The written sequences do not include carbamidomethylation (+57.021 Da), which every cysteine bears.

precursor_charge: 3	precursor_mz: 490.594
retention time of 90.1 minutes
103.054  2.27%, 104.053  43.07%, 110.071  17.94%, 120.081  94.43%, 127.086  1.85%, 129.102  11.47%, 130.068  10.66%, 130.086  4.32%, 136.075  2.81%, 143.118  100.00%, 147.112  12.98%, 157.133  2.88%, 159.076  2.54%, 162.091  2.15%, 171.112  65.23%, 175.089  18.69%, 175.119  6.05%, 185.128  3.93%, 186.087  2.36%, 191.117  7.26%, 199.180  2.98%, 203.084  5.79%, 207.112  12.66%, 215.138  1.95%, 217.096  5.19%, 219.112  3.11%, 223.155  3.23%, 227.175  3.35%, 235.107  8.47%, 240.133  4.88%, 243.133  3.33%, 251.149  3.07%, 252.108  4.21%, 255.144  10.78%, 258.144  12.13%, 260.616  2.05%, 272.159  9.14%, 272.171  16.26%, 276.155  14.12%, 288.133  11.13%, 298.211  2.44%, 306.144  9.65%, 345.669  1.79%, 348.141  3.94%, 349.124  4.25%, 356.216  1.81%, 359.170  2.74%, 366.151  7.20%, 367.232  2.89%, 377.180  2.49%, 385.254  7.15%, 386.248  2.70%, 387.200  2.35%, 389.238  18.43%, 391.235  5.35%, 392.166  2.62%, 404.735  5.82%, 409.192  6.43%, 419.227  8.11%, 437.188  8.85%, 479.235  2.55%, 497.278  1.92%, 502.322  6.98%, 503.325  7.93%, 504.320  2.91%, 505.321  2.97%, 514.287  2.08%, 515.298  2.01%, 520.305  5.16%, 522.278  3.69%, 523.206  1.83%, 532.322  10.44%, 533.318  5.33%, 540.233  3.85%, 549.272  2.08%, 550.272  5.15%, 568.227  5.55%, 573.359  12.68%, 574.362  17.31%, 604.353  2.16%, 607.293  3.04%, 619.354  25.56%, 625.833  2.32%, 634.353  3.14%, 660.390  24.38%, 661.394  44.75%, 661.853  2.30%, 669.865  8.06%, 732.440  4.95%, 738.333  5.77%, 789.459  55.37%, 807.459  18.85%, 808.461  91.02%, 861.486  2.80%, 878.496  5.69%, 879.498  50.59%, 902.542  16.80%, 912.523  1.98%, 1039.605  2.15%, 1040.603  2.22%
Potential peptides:
* MANNHIGISFIPR (0.99)
Modified residues: none
Molecular formula: C65H104N20O17S
Calculated monoisotopic mass: 1468.7609 Da
Explained intensity: 36%
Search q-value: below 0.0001
Annotation: 175.119 is y1+ +R, 272.171 is y2+ +P, 385.254 is y3+ +I, 532.322 is y4+ +F, 619.354 is y5+ +S, 732.440 is y6+ +I, 789.459 is y7+ +G, 902.542 is y8+ +I, 1039.605 is y9+ +H, 520.305 is y9++, 634.353 is y11++ +NN, 669.865 is y12++ +A, 203.084 is b2+ +MA, 568.227 is b5+ +NNH, 738.333 is b7+ +IG, 255.144 is y2-NH3+, 515.298 is y4-NH3+, 625.833 is y11-NH3++, 175.089 is a2+, 540.233 is a5+, 240.133 is int GIS-H2O, 258.144 is int GIS, 366.151 is int NNH, 437.188 is int ANNH, 479.235 is int NNHI, 104.053 is immonium M, 110.071 is immonium H, 120.081 is immonium F, 1040.603 is y9+ M+1
Probably co-isolated: VAFSALIEK [z=2] - 147.112 is y1+, 171.112 is b2+, 276.155 is y2+, 389.238 is y3+, 502.322 is y4+, 573.359 is y5+, 660.390 is y6+, 807.459 is y7+, 878.496 is y8+

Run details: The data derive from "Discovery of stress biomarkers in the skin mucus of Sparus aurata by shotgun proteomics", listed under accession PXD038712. The sample under study is from Sparus aurata. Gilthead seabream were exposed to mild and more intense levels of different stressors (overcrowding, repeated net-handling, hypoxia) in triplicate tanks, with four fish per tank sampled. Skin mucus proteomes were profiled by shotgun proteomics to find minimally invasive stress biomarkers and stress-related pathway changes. Conditions of this sample: material: skin mucus; treatment: hypoxia. Cleavage enzyme: trypsin. Instrument | Q Exactive.